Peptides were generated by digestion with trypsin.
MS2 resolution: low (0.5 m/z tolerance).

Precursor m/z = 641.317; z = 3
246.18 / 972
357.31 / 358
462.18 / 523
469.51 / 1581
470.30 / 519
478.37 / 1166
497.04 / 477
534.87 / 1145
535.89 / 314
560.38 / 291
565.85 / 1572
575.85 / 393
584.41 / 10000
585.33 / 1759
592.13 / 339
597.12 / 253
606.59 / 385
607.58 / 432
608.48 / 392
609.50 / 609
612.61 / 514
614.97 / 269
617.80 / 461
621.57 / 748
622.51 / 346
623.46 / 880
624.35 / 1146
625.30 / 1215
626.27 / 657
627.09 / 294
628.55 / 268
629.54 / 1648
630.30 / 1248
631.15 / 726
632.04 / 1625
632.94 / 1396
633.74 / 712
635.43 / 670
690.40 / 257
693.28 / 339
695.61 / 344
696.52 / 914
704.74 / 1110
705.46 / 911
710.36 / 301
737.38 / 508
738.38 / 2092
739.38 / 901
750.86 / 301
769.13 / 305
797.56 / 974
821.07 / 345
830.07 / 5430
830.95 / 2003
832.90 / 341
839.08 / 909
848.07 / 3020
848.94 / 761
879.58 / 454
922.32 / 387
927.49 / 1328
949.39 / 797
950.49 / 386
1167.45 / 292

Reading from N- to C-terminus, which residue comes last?
The residue is lysine (K).

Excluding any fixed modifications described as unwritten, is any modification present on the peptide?
No modifications to list.

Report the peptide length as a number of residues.
Peptide length = 18 residues.

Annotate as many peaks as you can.
246.18 [y2], 478.37 [y9++], 565.85 [y16+++], 584.41 [y11++], 624.35 [b6-H2O], 625.30 [b6-NH3], 626.27 [b6-NH3 iso1], 632.04 [y12-H2O++], 690.40 [y7], 704.74 [y13++], 737.38 [b7-H2O], 738.38 [b7-NH3], 739.38 [b7-NH3 iso1], 769.13 [y14++], 797.56 [y15++], 830.07 [b16-H2O++], 839.08 [b16++ or y16-H2O++], 848.07 [y16++], 1167.45 [y11]

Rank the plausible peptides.
QVTGQQIPDQHGQSGDVK (prob. 0.99)

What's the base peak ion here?
The ion y11++ accounts for m/z 584.41: the last 11 residues (PDQHGQSGDVK), charge 2+.

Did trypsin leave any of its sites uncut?
Count: 0.

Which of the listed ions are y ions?
y2, y7, y9, y11, y13, y14, y15 and y16.